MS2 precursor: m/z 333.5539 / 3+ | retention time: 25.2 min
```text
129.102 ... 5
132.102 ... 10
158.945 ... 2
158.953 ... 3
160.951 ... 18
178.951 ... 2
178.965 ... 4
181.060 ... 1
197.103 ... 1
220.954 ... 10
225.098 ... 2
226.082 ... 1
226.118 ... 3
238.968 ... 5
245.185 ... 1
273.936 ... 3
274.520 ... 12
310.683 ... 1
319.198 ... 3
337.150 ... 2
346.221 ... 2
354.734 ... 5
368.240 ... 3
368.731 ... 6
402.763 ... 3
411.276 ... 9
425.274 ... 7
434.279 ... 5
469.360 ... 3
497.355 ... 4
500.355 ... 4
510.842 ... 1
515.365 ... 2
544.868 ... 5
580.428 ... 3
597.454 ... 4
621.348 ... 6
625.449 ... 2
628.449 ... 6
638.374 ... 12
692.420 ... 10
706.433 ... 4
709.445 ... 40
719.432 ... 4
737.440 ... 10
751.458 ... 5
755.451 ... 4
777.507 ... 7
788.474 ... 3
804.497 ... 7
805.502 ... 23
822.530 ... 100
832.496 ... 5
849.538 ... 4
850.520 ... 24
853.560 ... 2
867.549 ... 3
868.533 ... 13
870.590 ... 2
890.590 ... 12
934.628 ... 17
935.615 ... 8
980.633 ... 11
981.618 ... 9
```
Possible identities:
1. QNKKRVLL (99%)
Chemical formula: C44H83N15O11; Backbone bonds with an ion: 5 of 7; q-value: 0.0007; Measured neutral mass: 997.640 Da; Residues whose order the peaks leave open: N2-K3, R5-V6
Peak labels:
132.102 → y1
225.098 → b2-H2O
226.082 → b2-NH3
245.185 → y2
319.198 → b5-H2O++
368.731 → b6-H2O++
425.274 → b7-H2O++
434.279 → b7++
497.355 → internal KRVL
500.355 → y4
628.449 → y5
638.374 → b5-NH3
737.440 → b6-NH3
849.538 → b7-H2O
850.520 → b7-NH3
853.560 → y7-NH3
867.549 → b7
870.590 → y7

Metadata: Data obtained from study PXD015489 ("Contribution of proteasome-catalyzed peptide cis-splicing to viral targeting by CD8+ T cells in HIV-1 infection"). Species: Homo sapiens. Protease: none. Spectrometer: Orbitrap Fusion Lumos.